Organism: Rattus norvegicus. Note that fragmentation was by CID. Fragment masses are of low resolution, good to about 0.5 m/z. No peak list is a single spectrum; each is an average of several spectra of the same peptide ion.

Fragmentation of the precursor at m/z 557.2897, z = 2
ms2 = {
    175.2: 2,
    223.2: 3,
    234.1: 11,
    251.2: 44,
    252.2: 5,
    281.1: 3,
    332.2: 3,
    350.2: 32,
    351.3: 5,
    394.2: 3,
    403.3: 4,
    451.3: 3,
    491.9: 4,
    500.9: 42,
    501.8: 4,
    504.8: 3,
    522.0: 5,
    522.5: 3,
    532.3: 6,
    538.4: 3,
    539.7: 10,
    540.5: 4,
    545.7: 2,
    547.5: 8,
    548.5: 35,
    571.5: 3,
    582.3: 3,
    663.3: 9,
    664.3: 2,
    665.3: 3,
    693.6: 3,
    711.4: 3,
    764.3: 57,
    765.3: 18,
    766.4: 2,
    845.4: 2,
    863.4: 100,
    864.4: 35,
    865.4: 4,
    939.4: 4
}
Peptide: IHVTMELDR
Probability: 99%
Mods: none | Chemical formula: C47H80N14O15S | Order taken from the database: L7-D8
Peak assignments: 863.4 is y7, 764.3 is y6, 251.2 is b2, 500.9 is y8++, 864.4 is y7 isotope, 548.5 is precursor-H2O++, 350.2 is b3, 765.3 is y6 isotope, 234.1 is b2-NH3, 663.3 is y5, 532.3 is y4, 351.3 is b3 isotope, 939.4 is b8, 403.3 is y3, 451.3 is b4, 711.4 is b6, 223.2 is a2, 332.2 is b3-H2O, 582.3 is b5, 845.4 is y7-H2O, 664.3 is y5 isotope, 175.2 is y1